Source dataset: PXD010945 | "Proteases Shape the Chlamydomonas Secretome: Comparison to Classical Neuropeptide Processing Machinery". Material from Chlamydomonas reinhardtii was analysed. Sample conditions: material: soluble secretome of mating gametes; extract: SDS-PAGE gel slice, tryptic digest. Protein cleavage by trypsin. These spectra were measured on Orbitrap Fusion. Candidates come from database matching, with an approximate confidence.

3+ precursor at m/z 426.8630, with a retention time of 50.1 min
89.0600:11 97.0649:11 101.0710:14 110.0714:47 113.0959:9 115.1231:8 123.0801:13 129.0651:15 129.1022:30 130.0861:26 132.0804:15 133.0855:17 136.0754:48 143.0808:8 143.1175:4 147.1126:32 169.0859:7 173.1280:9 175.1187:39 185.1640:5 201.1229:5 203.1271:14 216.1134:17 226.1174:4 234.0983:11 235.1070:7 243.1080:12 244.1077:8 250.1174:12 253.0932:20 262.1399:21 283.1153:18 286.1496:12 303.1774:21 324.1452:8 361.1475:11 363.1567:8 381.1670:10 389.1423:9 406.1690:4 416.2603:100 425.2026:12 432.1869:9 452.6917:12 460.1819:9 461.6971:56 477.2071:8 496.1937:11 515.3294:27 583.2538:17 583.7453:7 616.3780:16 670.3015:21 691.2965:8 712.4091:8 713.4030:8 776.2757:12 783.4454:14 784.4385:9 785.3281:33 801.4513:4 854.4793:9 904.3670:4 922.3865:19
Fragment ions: 110.0714 [H immonium]; 129.1022 [y1-18]; 130.0861 [y1-17]; 136.0754 [Y immonium]; 143.1175 [a2]; 147.1126 [y1]; 262.1399 [y2]; 381.1670 [internal GWH]; 425.2026 [y3]; 452.6917 [y8-18^2]; 461.6971 [y8^2]; 496.1937 [internal GWHD]; 583.2538 [y10^2]; 670.3015 [y6]; 785.3281 [y7]; 922.3865 [y8]
Best match: LGWHDSGTYDK
Assignment confidence: 99%
Molecular formula: C57H79N15O19
Monoisotopic mass: 1277.5677 Da
Error: -0.4 ppm
Share of listed intensity explained: 39%
Bond coverage: 7 of 10
Organism: Chlamydomonas reinhardtii
Neutral mass: 1277.567 Da
Residues the ladder does not order: G2-W3, S6-T8